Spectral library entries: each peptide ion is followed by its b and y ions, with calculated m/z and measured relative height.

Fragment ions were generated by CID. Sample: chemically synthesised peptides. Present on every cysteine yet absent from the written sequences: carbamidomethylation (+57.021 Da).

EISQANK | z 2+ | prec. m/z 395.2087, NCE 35
[147.113, 68][y1] [243.134, 26][b2] [261.156, 45][y2] [274.145, 45][y5^2] [330.166, 6][b3] [330.687, 36][y6^2]
[332.193, 100][y3] [460.251, 31][y4] [529.262, 38][b5] [547.283, 97][y5] [643.305, 79][b6] [660.367, 21][y6]

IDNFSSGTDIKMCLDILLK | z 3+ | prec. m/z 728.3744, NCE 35
[229.118, 6][b2] [260.197, 3][y2] [301.200, 1][y5^2] [343.161, 4][b3] [373.281, 6][y3] [486.365, 6][y4]
[490.230, 13][b4] [503.277, 3][y8^2] [567.325, 12][y9^2] [577.262, 5][b5] [601.392, 6][y5] [623.867, 23][y10^2]
[655.308, 17][b12^2] [664.294, 10][b6] [681.380, 17][y11^2] [714.476, 21][y6] [721.315, 5][b7] [735.324, 2][b13^2]
[760.415, 14][y13^2] [822.363, 6][b8] [847.447, 92][y15^2] [849.379, 4][b15^2] [874.507, 8][y7] [905.921, 5][b16^2]
[920.981, 36][y16^2] [937.390, 9][b9] [962.463, 8][b17^2] [978.002, 100][y17^2] [1005.547, 8][y8] [1019.005, 4][b18^2]
[1035.516, 38][y18^2] [1050.474, 4][b10] [1133.642, 1][y9] [1178.569, 3][b11] [1246.726, 1][y10] [1309.609, 3][b12]
[1361.753, 1][y11] [1519.822, 1][y13]

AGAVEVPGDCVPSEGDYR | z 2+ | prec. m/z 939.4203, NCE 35
[299.171, 1][b4] [338.182, 2][y2] [428.214, 5][b5] [453.209, 1][y3] [510.231, 2][y4] [527.282, 16][b6]
[624.335, 1][b7] [639.273, 1][y5] [676.283, 5][y12^2] [681.357, 1][b8] [725.817, 5][y13^2] [726.305, 5][y6]
[790.338, 1][y14^2] [796.384, 3][b9] [823.358, 30][y7] [839.872, 2][y15^2] [875.391, 1][y16^2] [903.902, 1][y17^2]
[922.427, 3][y8] [956.414, 2][b10] [1055.483, 20][b11] [1082.457, 4][y9] [1152.535, 1][b12] [1197.484, 2][y10]
[1239.567, 1][b13] [1254.505, 2][y11] [1351.558, 100][y12] [1368.610, 2][b14] [1425.631, 1][b15] [1450.627, 7][y13]
[1540.658, 2][b16] [1579.669, 3][y14] [1703.722, 1][b17]

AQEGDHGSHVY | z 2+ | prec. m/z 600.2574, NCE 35
[182.081, 2][y1] [200.103, 6][b2] [281.150, 8][y2] [319.630, 1][b6^2] [329.146, 3][b3] [348.141, 1][b7^2]
[350.164, 1][y6^2] [386.167, 1][b4] [418.208, 4][y3] [436.188, 2][y8^2] [460.186, 54][b9^2] [500.710, 19][y9^2]
[501.194, 17][b5] [505.241, 2][y4] [509.720, 100][b10^2] [562.262, 10][y5] [564.739, 3][y10^2] [638.253, 6][b6]
[695.274, 2][b7] [699.321, 11][y6] [782.306, 5][b8] [814.348, 2][y7] [871.369, 14][y8] [919.365, 22][b9]
[1000.412, 15][y9] [1018.434, 1][b10]

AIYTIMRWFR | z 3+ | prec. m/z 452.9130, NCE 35
[175.119, 2][y1] [185.128, 11][b2] [254.637, 1][y3^2] [322.187, 4][y2] [332.688, 1][y4^2] [348.192, 4][b3]
[398.208, 3][y5^2] [425.236, 17][b7^2] [505.274, 5][y7^2] [508.267, 4][y3] [562.324, 1][b5] [586.805, 100][y8^2]
[591.810, 3][b9^2] [643.347, 3][y9^2] [664.368, 1][y4] [693.364, 1][b6] [849.465, 1][b7]

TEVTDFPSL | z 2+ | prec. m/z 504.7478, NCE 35
[219.134, 18][y2] [231.098, 21][b2] [316.187, 100][y3] [330.166, 15][b3] [431.214, 15][b4] [463.255, 48][y4]
[546.241, 53][b5] [578.282, 6][y5] [679.330, 13][y6] [693.309, 91][b6] [778.398, 15][y7] [790.362, 13][b7]
[877.394, 57][b8] [907.441, 1][y8]

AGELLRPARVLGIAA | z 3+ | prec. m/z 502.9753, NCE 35
[161.092, 2][y2] [258.108, 1][b3] [274.176, 1][y3] [320.692, 3][b6^2] [331.198, 1][y4] [369.219, 1][b7^2]
[371.193, 1][b4] [404.737, 1][b8^2] [434.274, 2][y9^2] [444.282, 1][y5] [484.277, 1][b5] [512.325, 2][y10^2]
[532.322, 1][b10^2] [543.350, 1][y6] [568.867, 4][y11^2] [588.864, 1][b11^2] [617.375, 2][b12^2] [625.409, 4][y12^2]
[640.378, 1][b6] [673.917, 34][b13^2] [689.930, 5][y13^2] [699.451, 1][y7] [709.436, 100][b14^2] [718.441, 1][y14^2]
[770.488, 1][y8] [867.541, 2][y9] [964.569, 1][b9]

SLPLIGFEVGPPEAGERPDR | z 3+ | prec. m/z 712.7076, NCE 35
[201.123, 1][b2] [272.154, 1][y4^2] [290.146, 1][y2] [298.176, 1][b3] [365.186, 1][y6^2] [387.199, 1][y3]
[400.704, 1][y7^2] [411.260, 4][b4] [465.225, 1][y8^2] [524.344, 9][b5] [543.300, 1][y4] [562.278, 53][y10^2]
[581.366, 4][b6] [590.789, 35][y11^2] [640.323, 28][y12^2] [704.844, 5][y13^2] [728.434, 2][b7] [729.364, 1][y6]
[778.379, 18][y14^2] [800.401, 3][y7] [806.889, 79][y15^2] [857.477, 11][b8] [863.431, 20][y16^2] [875.462, 3][b17^2]
[919.973, 8][y17^2] [929.444, 1][y8] [956.545, 8][b9] [968.500, 100][y18^2] [1013.567, 14][b10] [1110.619, 1][b11]
[1123.549, 1][y10] [1180.571, 1][y11] [1207.672, 4][b12] [1279.639, 1][y12] [1336.715, 1][b13] [1407.752, 1][b14]
[1464.773, 1][b15]

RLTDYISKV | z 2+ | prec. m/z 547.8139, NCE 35
[246.181, 13][y2] [270.192, 1][b2] [305.184, 1][y5^2] [325.169, 1][b5^2] [333.213, 15][y3] [371.240, 1][b3]
[381.711, 1][b6^2] [413.221, 1][y7^2] [425.227, 4][b7^2] [446.297, 3][y4] [469.763, 1][y8^2] [486.267, 57][b4]
[489.274, 11][b8^2] [609.361, 33][y5] [649.330, 17][b5] [724.388, 1][y6] [762.414, 100][b6] [825.435, 1][y7]
[849.446, 74][b7] [938.519, 1][y8] [977.541, 9][b8]

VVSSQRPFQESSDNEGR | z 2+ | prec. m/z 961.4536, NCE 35
[286.176, 3][b3] [361.183, 5][y3] [373.208, 40][b4] [447.183, 3][y8^2] [451.248, 3][b8^2] [475.226, 53][y4]
[501.267, 22][b5] [511.213, 6][y9^2] [515.277, 4][b9^2] [579.799, 1][b10^2] [590.253, 10][y5] [623.315, 4][b11^2]
[633.273, 3][y11^2] [657.368, 6][b6] [677.285, 3][y6] [711.324, 100][y12^2] [724.344, 3][b13^2] [754.421, 3][b7]
[764.317, 7][y7] [775.353, 13][y13^2] [781.366, 4][b14^2] [818.869, 58][y14^2] [862.385, 49][y15^2] [874.398, 15][b16^2]
[893.360, 2][y8] [901.489, 21][b8] [1158.590, 3][b10] [1168.487, 2][y10] [1245.622, 1][b11] [1265.539, 11][y11]
[1332.654, 3][b12] [1421.640, 37][y12] [1549.699, 7][y13] [1636.731, 2][y14] [1690.767, 3][b15] [1747.788, 79][b16]

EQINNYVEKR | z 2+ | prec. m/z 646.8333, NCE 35
[258.108, 20][b2] [303.214, 88][y2] [371.193, 6][b3] [404.719, 2][y6^2] [432.257, 42][y3] [461.741, 16][y7^2]
[485.235, 4][b4] [518.283, 71][y8^2] [531.325, 38][y4] [559.777, 2][b9^2] [582.312, 73][y9^2] [599.278, 6][b5]
[694.388, 35][y5] [762.342, 6][b6] [808.431, 43][y6] [861.410, 7][b7] [922.474, 100][y7] [990.453, 20][b8]
[1035.558, 59][y8] [1118.548, 5][b9] [1163.617, 1][y9]

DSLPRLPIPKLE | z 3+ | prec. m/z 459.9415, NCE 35
[148.060, 1][y1] [195.123, 1][y3^2] [203.066, 11][b2] [243.650, 11][y4^2] [261.145, 1][y2] [285.156, 1][b5^2]
[300.192, 1][y5^2] [316.150, 12][b3] [341.698, 7][b6^2] [348.718, 16][y6^2] [389.239, 1][y3] [390.224, 32][b7^2]
[405.260, 1][y7^2] [413.203, 1][b4] [483.311, 2][y8^2] [486.292, 100][y4] [495.293, 1][b9^2] [569.304, 2][b5]
[588.379, 54][y10^2] [599.376, 3][y5] [615.882, 1][b11^2] [631.895, 2][y11^2] [682.388, 8][b6] [696.429, 8][y6]
[779.441, 1][b7] [809.513, 1][y7] [892.525, 3][b8] [1062.667, 1][y9] [1117.673, 1][b10] [1230.757, 1][b11]

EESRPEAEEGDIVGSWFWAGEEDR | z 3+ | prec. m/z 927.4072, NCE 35
[290.146, 2][y2] [303.130, 1][y5^2] [346.124, 1][b3] [400.183, 1][b7^2] [419.188, 4][y3] [464.704, 1][b8^2]
[502.226, 1][b4] [505.222, 1][y8^2] [548.231, 5][y4] [598.262, 4][y9^2] [599.278, 2][b5] [605.253, 37][y5]
[641.778, 1][y10^2] [670.289, 4][y11^2] [671.792, 15][b12^2] [676.290, 26][y6] [719.823, 10][y12^2] [721.326, 20][b13^2]
[728.321, 3][b6] [749.836, 8][b14^2] [776.365, 5][y13^2] [793.352, 100][b15^2] [799.358, 3][b7] [833.878, 3][y14^2]
[862.369, 37][y7] [862.389, 37][y15^2] [886.392, 34][b16^2] [959.926, 30][b17^2] [991.432, 4][y17^2] [1009.437, 38][y8]
[1026.950, 1][y18^2] [1052.966, 28][b18^2] [1057.443, 2][b9] [1088.484, 49][b19^2] [1091.472, 1][y19^2] [1114.465, 2][b10]
[1116.995, 10][b20^2] [1139.998, 1][y20^2] [1181.517, 14][b21^2] [1195.517, 11][y9] [1218.049, 1][y21^2] [1229.492, 4][b11]
[1246.038, 9][b22^2] [1261.565, 1][y22^2] [1282.549, 7][y10] [1303.551, 5][b23^2] [1339.570, 20][y11] [1342.576, 6][b12]
[1438.639, 5][y12] [1441.644, 5][b13] [1498.666, 1][b14] [1585.698, 1][b15] [1666.750, 1][y14] [1723.771, 1][y15]
[1771.777, 1][b16]